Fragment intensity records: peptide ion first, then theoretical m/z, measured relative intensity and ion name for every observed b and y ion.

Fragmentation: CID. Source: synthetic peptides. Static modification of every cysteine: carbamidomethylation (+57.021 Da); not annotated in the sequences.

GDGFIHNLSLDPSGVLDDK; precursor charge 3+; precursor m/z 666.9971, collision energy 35
1169.559 ... 28 = b11
1145.568 ... 2 = y11
1058.536 ... 8 = y10
1054.532 ... 10 = b10
945.452 ... 36 = y9
941.448 ... 14 = b9
926.939 ... 3 = b18^2+
913.968 ... 4 = y17^2+
885.457 ... 4 = y16^2+
869.426 ... 10 = b17^2+
854.416 ... 12 = b8
830.425 ... 100 = y8
811.912 ... 5 = b16^2+
755.381 ... 14 = y14^2+
741.331 ... 3 = b7
733.373 ... 14 = y7
705.836 ... 3 = b14^2+
677.325 ... 4 = b13^2+
646.341 ... 16 = y6
633.809 ... 4 = b12^2+
629.830 ... 5 = y12^2+
627.289 ... 4 = b6
589.319 ... 6 = y5
585.283 ... 76 = b11^2+
573.288 ... 6 = y11^2+
529.772 ... 6 = y10^2+
527.769 ... 17 = b10^2+
490.230 ... 13 = b5
473.230 ... 20 = y9^2+
471.227 ... 11 = b9^2+
427.711 ... 2 = b8^2+
415.716 ... 60 = y8^2+
377.146 ... 5 = b4
314.148 ... 1 = b6^2+
262.140 ... 7 = y2

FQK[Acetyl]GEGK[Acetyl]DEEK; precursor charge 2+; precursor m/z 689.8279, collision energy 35
1232.543 ... 5 = b10
1231.580 ... 2 = y10
1103.521 ... 96 = y9
974.458 ... 7 = b8
933.416 ... 100 = y8
876.395 ... 13 = y7
859.431 ... 10 = b7
747.352 ... 35 = y6
632.304 ... 16 = b5
616.294 ... 14 = y10^2+
552.254 ... 27 = b9^2+
520.225 ... 14 = y4
503.261 ... 9 = b4
446.240 ... 46 = b3
430.219 ... 3 = b7^2+
405.198 ... 5 = y3
374.180 ... 1 = y6^2+
345.166 ... 1 = b6^2+
276.155 ... 25 = y2

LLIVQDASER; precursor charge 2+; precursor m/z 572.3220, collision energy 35
1030.553 ... 2 = y9
969.525 ... 3 = b9
917.469 ... 99 = y8
840.483 ... 2 = b8
804.385 ... 100 = y7
753.451 ... 7 = b7
705.316 ... 81 = y6
682.413 ... 7 = b6
577.258 ... 2 = y5
515.780 ... 4 = y9^2+
462.231 ... 18 = y4
459.238 ... 33 = y8^2+
439.328 ... 25 = b4
402.696 ... 2 = y7^2+
391.194 ... 17 = y3
353.162 ... 3 = y6^2+
340.259 ... 40 = b3
304.162 ... 5 = y2
227.175 ... 49 = b2
175.119 ... 3 = y1